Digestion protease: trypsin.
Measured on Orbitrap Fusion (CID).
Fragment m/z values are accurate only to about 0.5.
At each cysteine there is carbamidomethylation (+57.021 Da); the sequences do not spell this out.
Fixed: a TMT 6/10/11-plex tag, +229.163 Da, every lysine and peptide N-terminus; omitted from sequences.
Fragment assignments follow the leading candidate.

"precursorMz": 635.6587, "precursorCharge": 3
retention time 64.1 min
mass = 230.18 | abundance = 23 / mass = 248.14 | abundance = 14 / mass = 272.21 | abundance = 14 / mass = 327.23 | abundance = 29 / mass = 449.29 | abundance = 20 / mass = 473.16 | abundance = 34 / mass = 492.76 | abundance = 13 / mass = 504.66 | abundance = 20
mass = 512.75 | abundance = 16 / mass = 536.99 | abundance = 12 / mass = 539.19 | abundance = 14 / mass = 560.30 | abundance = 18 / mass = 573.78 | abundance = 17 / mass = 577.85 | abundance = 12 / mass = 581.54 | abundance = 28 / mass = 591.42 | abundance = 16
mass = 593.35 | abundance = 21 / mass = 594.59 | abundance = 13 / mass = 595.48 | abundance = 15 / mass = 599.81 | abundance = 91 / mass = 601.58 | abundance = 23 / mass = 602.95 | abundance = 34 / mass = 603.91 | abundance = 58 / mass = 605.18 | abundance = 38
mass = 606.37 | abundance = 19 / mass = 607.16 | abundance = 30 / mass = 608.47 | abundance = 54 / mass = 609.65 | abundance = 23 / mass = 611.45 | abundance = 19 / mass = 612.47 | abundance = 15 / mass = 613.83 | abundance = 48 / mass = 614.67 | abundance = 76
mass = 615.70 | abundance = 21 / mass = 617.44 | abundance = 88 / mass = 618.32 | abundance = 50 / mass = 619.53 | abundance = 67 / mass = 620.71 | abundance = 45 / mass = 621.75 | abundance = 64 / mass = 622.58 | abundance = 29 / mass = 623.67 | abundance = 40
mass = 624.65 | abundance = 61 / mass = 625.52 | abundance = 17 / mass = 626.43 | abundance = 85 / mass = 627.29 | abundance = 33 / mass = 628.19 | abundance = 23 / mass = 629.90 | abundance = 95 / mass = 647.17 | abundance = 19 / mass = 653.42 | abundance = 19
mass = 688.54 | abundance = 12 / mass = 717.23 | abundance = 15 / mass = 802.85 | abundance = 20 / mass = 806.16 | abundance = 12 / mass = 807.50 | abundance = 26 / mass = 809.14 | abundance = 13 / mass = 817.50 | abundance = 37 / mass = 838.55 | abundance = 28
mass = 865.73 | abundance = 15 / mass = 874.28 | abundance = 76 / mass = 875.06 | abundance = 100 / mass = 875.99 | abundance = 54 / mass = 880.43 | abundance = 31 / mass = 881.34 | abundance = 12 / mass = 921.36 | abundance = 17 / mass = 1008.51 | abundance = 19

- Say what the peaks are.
  272.21 = y2 +PR | 653.42 = y5 +PQR | 327.23 = y5(2+) | 492.76 = y8(2+) +SPF | 717.23 = y12(2+) | 802.85 = y14(2+) +TA | 473.16 = b3 +ATA | 560.30 = b4 +S | 647.17 = b5 +S | 807.50 = b6 +C | 921.36 = b7 +N | 1008.51 = b8 +S | 504.66 = b8(2+) | 817.50 = b13(2+) | 449.29 = y7(2+) or y11(3+)

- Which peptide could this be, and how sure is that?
  ATASSCNSPFPQRPR, 99%

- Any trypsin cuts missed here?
  Zero missed sites.

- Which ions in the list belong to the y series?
  y2, y5, y8, y12 and y14.